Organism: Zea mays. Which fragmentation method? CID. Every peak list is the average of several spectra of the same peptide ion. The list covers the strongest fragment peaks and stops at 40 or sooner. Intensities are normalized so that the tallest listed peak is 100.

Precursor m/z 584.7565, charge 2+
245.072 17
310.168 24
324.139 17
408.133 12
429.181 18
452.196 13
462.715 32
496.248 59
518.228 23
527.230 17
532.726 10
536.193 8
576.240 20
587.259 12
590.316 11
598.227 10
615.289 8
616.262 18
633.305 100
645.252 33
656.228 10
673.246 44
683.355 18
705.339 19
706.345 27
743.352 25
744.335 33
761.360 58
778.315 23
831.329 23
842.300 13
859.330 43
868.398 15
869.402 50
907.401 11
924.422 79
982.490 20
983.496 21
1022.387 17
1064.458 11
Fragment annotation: 310.17 y2+ +YK | 496.25 y3+ +W | 633.31 y4+ +H | 761.36 y5+ +Q | 924.42 y6+ +Y | 462.72 y6++ | 527.23 y7++ +E | 245.07 b2+ +DE | 408.13 b3+ +Y | 536.19 b4+ +Q | 673.25 b5+ +H | 859.33 b6+ +W | 1022.39 b7+ +Y | 615.29 y4-H2O+ | 744.34 y5-NH3+ | 907.40 y6-NH3+ | 518.23 y7-H2O++ | 656.23 b5-NH3+ | 842.30 b6-NH3+ | 645.25 a5+ | 831.33 a6+ | 576.24 prec-NH3++ | 324.14 internal HW | 429.18 internal YQH | 452.20 internal QHW
Sequence: DEYQHWYK
Probability: 0.99
Modified residues: none
Molecular formula: C55H69N13O16
Intensity explained: 72%
Residues the ladder does not order: none